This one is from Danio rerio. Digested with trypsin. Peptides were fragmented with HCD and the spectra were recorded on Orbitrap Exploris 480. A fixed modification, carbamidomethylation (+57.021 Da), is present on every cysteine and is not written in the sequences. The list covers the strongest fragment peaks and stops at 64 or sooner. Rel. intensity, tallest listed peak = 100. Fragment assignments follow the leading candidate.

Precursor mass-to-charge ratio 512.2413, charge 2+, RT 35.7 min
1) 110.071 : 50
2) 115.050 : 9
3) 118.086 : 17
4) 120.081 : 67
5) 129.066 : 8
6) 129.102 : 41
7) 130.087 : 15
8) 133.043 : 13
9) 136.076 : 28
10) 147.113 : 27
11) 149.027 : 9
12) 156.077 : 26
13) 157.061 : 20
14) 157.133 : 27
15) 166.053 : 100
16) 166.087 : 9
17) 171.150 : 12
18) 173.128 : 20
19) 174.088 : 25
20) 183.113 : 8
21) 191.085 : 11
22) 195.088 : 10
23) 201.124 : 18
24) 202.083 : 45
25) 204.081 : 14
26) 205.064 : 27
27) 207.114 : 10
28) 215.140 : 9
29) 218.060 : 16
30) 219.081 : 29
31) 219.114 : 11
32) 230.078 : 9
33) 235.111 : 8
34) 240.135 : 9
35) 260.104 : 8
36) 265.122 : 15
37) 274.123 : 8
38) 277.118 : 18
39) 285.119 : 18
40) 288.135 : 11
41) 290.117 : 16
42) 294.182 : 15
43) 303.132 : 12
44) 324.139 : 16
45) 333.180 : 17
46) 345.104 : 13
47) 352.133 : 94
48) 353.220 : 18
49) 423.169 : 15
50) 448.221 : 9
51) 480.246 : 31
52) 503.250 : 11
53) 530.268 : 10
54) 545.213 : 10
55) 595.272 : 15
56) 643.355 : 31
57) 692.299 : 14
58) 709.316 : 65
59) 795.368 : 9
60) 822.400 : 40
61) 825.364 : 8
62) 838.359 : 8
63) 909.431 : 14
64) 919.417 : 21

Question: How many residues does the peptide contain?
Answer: The peptide has 9 residues.

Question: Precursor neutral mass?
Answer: From (m/z − 1.00728) × 2 we get 1022.468 Da.

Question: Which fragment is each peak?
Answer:
147.113: y1 +K
333.180: y3 +GE
480.246: y4 +F
595.272: y5 +D
709.316: y6 +N
822.400: y7 +L
909.431: y8 +S
202.083: b2 +NS
129.102: y1-H2O
130.087: y1-NH3
174.088: a2
120.081: imm. F

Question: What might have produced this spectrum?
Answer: NSLNDFGEK (confidence 99%)